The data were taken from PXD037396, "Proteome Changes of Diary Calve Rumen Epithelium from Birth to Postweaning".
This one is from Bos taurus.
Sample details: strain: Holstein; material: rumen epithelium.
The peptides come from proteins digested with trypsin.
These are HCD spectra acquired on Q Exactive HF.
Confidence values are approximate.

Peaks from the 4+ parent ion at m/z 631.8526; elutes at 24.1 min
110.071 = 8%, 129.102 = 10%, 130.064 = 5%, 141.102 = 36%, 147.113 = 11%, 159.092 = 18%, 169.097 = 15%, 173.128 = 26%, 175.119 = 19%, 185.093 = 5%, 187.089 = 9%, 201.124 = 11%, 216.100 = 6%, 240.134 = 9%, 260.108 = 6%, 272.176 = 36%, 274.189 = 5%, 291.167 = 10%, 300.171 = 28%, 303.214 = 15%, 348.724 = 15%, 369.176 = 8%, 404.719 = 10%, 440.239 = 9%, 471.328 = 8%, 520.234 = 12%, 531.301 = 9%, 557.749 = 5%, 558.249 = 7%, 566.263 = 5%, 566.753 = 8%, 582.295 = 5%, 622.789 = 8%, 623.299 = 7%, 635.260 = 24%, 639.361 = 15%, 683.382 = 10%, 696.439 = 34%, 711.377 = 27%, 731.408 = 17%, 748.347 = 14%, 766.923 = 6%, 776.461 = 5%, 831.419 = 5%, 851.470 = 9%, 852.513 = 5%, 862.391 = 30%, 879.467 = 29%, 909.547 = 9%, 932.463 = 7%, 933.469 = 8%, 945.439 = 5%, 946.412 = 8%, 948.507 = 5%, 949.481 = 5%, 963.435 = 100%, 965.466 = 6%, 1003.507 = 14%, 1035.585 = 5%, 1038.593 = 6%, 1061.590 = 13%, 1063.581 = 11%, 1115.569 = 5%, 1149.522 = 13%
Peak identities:
147.113: y1+
471.328: y4+
696.439: y7+
348.724: y7++
909.547: y10+
1038.593: y11+
639.361: y14++
731.408: y16++
766.923: y17++
711.377: b7+
404.719: b8++
879.467: b9+
440.239: b9++
1063.581: b11+
129.102: y1-H2O+
683.382: a7+
851.470: a9+
1035.585: a11+
240.134: APA internal
369.176: PAAE internal
Possible identities:
1. TPRPTSAPAIAPSPAAEGGVPGAPVKK (90%)
Intensity explained: 30%; Cleavages seen: 11 of 26; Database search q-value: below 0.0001; Protein match: Protein 4.1 (EPB41, Q9N179); Residues: 346-372; Organism: Bos taurus; Observed mass: 2523.381 Da; Stretches of unproven order: T1-A7, P12-S13, P14-A16, G18-V20, P21-A23, P24-K26
Looks chimeric with: IWTNIDNDGSK (2+), giving y3+ 291.167, b2+ 300.171, y5+ 520.234, y6+ 635.260, y7+ 748.347, y8+ 862.391, y9+ 963.435, y10+ 1149.522